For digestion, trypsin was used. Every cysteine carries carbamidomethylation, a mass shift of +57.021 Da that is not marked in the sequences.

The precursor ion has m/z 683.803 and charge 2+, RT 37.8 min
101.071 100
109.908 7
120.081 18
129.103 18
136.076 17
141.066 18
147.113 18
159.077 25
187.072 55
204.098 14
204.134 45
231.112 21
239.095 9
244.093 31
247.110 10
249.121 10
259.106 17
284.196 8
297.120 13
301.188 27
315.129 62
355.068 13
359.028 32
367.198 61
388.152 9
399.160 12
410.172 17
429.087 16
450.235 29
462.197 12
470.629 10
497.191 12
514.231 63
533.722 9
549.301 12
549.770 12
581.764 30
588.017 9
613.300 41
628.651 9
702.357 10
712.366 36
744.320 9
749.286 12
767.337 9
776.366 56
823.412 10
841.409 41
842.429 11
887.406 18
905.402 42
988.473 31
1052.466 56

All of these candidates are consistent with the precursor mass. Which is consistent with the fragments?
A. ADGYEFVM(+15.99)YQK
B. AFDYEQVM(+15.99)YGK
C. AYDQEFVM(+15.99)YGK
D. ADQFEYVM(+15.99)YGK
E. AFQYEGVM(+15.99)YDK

Best fit: D

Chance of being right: 0.99
Explained peaks:
| m/z | ion |
|---|---|
| 101.07 | imm(Q) |
| 120.08 | imm(F) |
| 129.10 | y(1)-H2O |
| 136.08 | imm(Y) |
| 147.11 | y(1) |
| 159.08 | a(2) |
| 187.07 | b(2) |
| 204.13 | y(2) |
| 244.09 | int. DQ |
| 247.11 | int. VM(+15.99) |
| 297.12 | b(3)-H2O |
| 315.13 | b(3) |
| 367.20 | y(3) |
| 410.17 | int. YVM(+15.99) |
| 450.24 | y(4)-CH4SO |
| 462.20 | b(4) |
| 514.23 | y(4) |
| 549.30 | y(5)-CH4SO |
| 581.76 | y(9)-H2O++ |
| 613.30 | y(5) |
| 712.37 | y(6)-CH4SO |
| 776.37 | y(6) |
| 841.41 | y(7)-CH4SO |
| 887.41 | y(7)-H2O |
| 905.40 | y(7) |
| 988.47 | y(8)-CH4SO |
| 1052.47 | y(8) |